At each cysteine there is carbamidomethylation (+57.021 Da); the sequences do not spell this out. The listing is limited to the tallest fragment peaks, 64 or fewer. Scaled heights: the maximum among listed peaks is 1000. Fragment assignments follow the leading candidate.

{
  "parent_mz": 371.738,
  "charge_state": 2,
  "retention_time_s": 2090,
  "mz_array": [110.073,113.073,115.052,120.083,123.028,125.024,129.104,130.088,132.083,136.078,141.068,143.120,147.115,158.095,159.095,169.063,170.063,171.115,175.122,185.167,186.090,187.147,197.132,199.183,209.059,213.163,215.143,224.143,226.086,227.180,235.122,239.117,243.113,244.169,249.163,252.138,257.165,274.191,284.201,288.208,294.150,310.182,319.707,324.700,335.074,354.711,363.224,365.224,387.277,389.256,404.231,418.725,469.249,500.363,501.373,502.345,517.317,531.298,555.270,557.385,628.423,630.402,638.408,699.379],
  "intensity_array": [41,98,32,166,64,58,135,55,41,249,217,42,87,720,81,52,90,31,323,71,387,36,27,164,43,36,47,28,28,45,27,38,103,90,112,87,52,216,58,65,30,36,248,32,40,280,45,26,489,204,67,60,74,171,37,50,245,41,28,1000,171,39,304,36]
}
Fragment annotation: y5 = 557.385 | a2 = 158.095 | y3 = 387.277 | b2 = 186.090 | y1 = 175.122 | y2 = 274.191 | y6 = 628.423 | y4 = 500.363 | internal IL-CO = 199.183 | b3 = 243.113 | internal LV-CO = 185.167 | internal GIL = 284.201 | y2-NH3 = 257.165 | b2-NH3 = 169.063 | internal IL = 227.180 | parent-NH3++ = 363.224 | internal GI-CO = 143.120 | internal LV = 213.163 | internal GI = 171.115 | b3-NH3 = 226.086
Peptide matches:
1) NAGILVR, firm
PTMs: none
Calculated mass: 741.4497 Da
Share of listed intensity explained: 52%
From protein: Zinc metalloprotease (rseP, A0A2X0S747)
Organism: Brochothrix thermosphacta
Residues the ladder does not order: none

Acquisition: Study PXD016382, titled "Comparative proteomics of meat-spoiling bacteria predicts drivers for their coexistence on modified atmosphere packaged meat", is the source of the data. Sample conditions: material: bacterial cells; medium: meat simulation medium; time: exponential growth phase. Protease for the digest: trypsin. The measurements used Q Exactive HF-X as the mass spectrometer and HCD for fragmentation.